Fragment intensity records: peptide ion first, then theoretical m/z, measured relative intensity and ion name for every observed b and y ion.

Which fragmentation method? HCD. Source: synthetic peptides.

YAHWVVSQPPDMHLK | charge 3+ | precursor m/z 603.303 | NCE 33
(147.113 : 166)[y1]  (235.108 : 35)[b2]  (260.197 : 102)[y2]  (329.161 : 23)[b5 2+]  (370.692 : 108)[y6 2+]  (372.167 : 447)[b3]  (378.695 : 30)[b6 2+]  (397.256 : 115)[y3]  (419.218 : 492)[y7 2+]  (422.211 : 25)[b7 2+]
(528.296 : 190)[y4]  (558.246 : 285)[b4]  (643.323 : 57)[y5]  (657.314 : 557)[b5]  (740.376 : 670)[y6]  (756.383 : 281)[b6]  (837.429 : 1000)[y7]  (843.415 : 80)[b7]  (971.473 : 71)[b8]  (1052.519 : 30)[y9]

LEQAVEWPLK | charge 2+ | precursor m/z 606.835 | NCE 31
(147.113 : 594)[y1]  (243.134 : 563)[b2]  (260.197 : 53)[y2]  (357.250 : 1000)[y3]  (371.193 : 299)[b3]  (442.230 : 114)[b4]  (541.298 : 31)[b5]  (543.329 : 458)[y4]  (672.372 : 301)[y5]  (771.440 : 430)[y6]
(842.477 : 443)[y7]  (856.420 : 6)[b7]  (970.536 : 381)[y8]  (1066.557 : 79)[b9]  (1099.578 : 72)[y9]

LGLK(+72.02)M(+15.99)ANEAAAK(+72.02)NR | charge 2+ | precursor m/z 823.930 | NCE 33
(171.113 : 103)[b2]  (175.119 : 310)[y1]  (284.197 : 80)[b3]  (289.162 : 208)[y2]  (484.313 : 212)[b4]  (489.278 : 228)[y3]  (560.315 : 427)[y4]  (631.348 : 495)[b5]  (631.352 : 495)[y5]  (682.335 : 70)[y11 2+]
(702.385 : 643)[b6]  (702.389 : 643)[y6]  (831.432 : 392)[y7]  (945.471 : 647)[b8]  (945.475 : 647)[y8]  (1016.508 : 1000)[b9]  (1016.512 : 1000)[y9]  (1163.547 : 520)[y10]  (1363.663 : 103)[y11]

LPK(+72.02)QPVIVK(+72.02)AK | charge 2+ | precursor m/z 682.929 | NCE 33
(147.113 : 65)[y1]  (211.144 : 69)[b2]  (218.150 : 164)[y2]  (368.224 : 15)[b6 2+]  (411.260 : 309)[b3]  (413.773 : 13)[y7 2+]  (418.266 : 209)[y3]  (517.334 : 142)[y4]  (539.319 : 211)[b4]  (577.861 : 39)[y9 2+]
(626.387 : 560)[y10 2+]  (630.419 : 92)[y5]  (636.372 : 6)[b5]  (729.487 : 44)[y6]  (735.440 : 82)[b6]  (826.540 : 1000)[y7]  (848.524 : 46)[b7]  (947.592 : 50)[b8]  (954.598 : 203)[y8]  (1154.714 : 176)[y9]
(1218.746 : 5)[b10]  (1251.767 : 32)[y10]

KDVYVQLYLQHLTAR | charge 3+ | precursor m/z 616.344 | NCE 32
(175.119 : 386)[y1]  (244.129 : 201)[b2]  (246.156 : 52)[y2]  (299.177 : 62)[y5 2+]  (343.198 : 1000)[b3]  (363.206 : 51)[y6 2+]  (367.198 : 43)[b6 2+]  (423.740 : 7)[b7 2+]  (501.280 : 77)[y8 2+]  (557.822 : 23)[y9 2+]
(597.347 : 310)[y5]  (605.329 : 108)[b5]  (621.851 : 34)[y10 2+]  (671.385 : 156)[y11 2+]  (694.372 : 196)[b11 2+]  (725.405 : 285)[y6]  (733.388 : 58)[b6]  (802.451 : 97)[y13 2+]  (838.489 : 312)[y7]  (846.472 : 181)[b7]
(859.965 : 19)[y14 2+]  (1001.553 : 133)[y8]  (1009.535 : 137)[b8]  (1114.637 : 111)[y9]  (1122.619 : 20)[b9]  (1242.695 : 24)[y10]  (1250.678 : 32)[b10]  (1341.764 : 42)[y11]

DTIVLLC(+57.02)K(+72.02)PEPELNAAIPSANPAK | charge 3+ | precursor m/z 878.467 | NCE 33
(147.113 : 70)[y1]  (217.082 : 85)[b2]  (218.150 : 25)[y2]  (315.203 : 195)[y3]  (330.166 : 310)[b3]  (342.687 : 65)[y7 2+]  (399.229 : 11)[y8 2+]  (429.234 : 317)[b4]  (500.283 : 36)[y5]  (542.318 : 184)[b5]
(587.315 : 60)[y6]  (655.403 : 65)[b6]  (684.367 : 1000)[y7]  (696.878 : 41)[y14 2+]  (797.452 : 186)[y8]  (809.925 : 19)[y16 2+]  (868.489 : 184)[y9]  (939.526 : 88)[y10]  (1053.569 : 96)[y11]  (1112.602 : 14)[b9]
(1166.653 : 32)[y12]  (1392.748 : 104)[y14]  (1618.844 : 58)[y16]

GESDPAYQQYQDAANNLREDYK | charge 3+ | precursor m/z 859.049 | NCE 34
(147.113 : 302)[y1]  (187.071 : 1000)[b2]  (274.103 : 237)[b3]  (310.176 : 802)[y2]  (389.130 : 155)[b4]  (425.203 : 89)[y3]  (486.183 : 73)[b5]  (557.220 : 109)[b6]  (597.299 : 133)[y10 2+]  (710.347 : 538)[y5]
(720.284 : 82)[b7]  (800.374 : 172)[y13 2+]  (823.431 : 97)[y6]  (928.432 : 138)[y15 2+]  (937.474 : 125)[y7]  (1009.964 : 403)[y16 2+]  (1045.482 : 186)[y17 2+]  (1051.517 : 294)[y8]  (1094.009 : 472)[y18 2+]  (1122.554 : 267)[y9]
(1193.591 : 485)[y10]  (1308.618 : 308)[y11]  (1436.676 : 218)[y12]  (1599.740 : 238)[y13]  (1727.798 : 155)[y14]  (1855.857 : 59)[y15]

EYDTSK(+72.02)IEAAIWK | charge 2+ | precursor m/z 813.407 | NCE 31
(147.113 : 505)[y1]  (293.113 : 112)[b2]  (333.192 : 1000)[y2]  (359.200 : 4)[y6 2+]  (408.140 : 174)[b3]  (446.276 : 296)[y3]  (515.800 : 60)[y8 2+]  (517.313 : 204)[y4]  (588.350 : 203)[y5]  (596.220 : 48)[b5]
(647.314 : 14)[b11 2+]  (717.393 : 532)[y6]  (830.477 : 390)[y7]  (909.420 : 26)[b7]  (1030.593 : 210)[y8]  (1038.463 : 20)[b8]  (1117.625 : 191)[y9]  (1218.673 : 153)[y10]  (1333.700 : 190)[y11]

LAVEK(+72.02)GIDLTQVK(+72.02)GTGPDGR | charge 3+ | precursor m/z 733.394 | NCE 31
(175.119 : 100)[y1]  (185.128 : 184)[b2]  (222.614 : 21)[y4 2+]  (232.140 : 402)[y2]  (284.197 : 62)[b3]  (301.648 : 11)[y6 2+]  (330.159 : 96)[y7 2+]  (347.167 : 15)[y3]  (392.234 : 5)[b7 2+]  (413.239 : 79)[b4]
(430.217 : 96)[y8 2+]  (444.220 : 163)[y4]  (449.748 : 28)[b8 2+]  (479.751 : 32)[y9 2+]  (501.242 : 260)[y5]  (506.290 : 10)[b9 2+]  (543.781 : 18)[y10 2+]  (556.814 : 39)[b10 2+]  (594.304 : 18)[y11 2+]  (602.289 : 184)[y6]
(613.356 : 104)[b5]  (659.311 : 1000)[y7]  (670.377 : 127)[b6]  (783.461 : 120)[b7]  (793.413 : 13)[y15 2+]  (859.427 : 579)[y8]  (898.488 : 178)[b8]  (926.507 : 2)[b17 2+]  (957.992 : 5)[y17 2+]  (958.495 : 268)[y9]
(1011.572 : 77)[b9]  (1086.554 : 70)[y10]  (1112.620 : 41)[b10]  (1187.601 : 31)[y11]  (1240.678 : 42)[b11]  (1300.686 : 9)[y12]  (1339.747 : 39)[b12]  (1415.713 : 12)[y13]  (1528.797 : 3)[y14]

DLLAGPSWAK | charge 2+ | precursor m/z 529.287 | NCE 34
(147.113 : 120)[y1]  (218.150 : 91)[y2]  (229.118 : 967)[b2]  (294.661 : 27)[y5 2+]  (323.171 : 20)[y6 2+]  (342.202 : 210)[b3]  (404.229 : 152)[y3]  (413.239 : 21)[b4]  (491.261 : 43)[y4]  (588.314 : 232)[y5]
(645.336 : 869)[y6]  (716.373 : 1000)[y7]  (829.457 : 489)[y8]

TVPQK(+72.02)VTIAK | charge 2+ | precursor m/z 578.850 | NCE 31
(147.113 : 215)[y1]  (201.123 : 225)[b2]  (218.150 : 143)[y2]  (298.176 : 63)[b3]  (313.679 : 4)[b5 2+]  (331.234 : 9)[y3]  (426.235 : 101)[b4]  (430.266 : 50)[y7 2+]  (432.282 : 49)[y4]  (470.279 : 27)[b8 2+]
(478.792 : 1000)[y8 2+]  (528.327 : 13)[y9 2+]  (531.350 : 47)[y5]  (626.351 : 36)[b5]  (731.466 : 106)[y6]  (859.525 : 34)[y7]  (939.551 : 8)[b8]  (956.578 : 270)[y8]  (1010.588 : 2)[b9]

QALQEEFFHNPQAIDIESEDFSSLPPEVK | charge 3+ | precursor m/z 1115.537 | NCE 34
(147.113 : 344)[y1]  (200.103 : 164)[b2]  (246.181 : 164)[y2]  (313.187 : 338)[b3]  (472.277 : 105)[y4]  (569.329 : 1000)[y5]  (856.477 : 171)[y8]  (1244.569 : 183)[b10]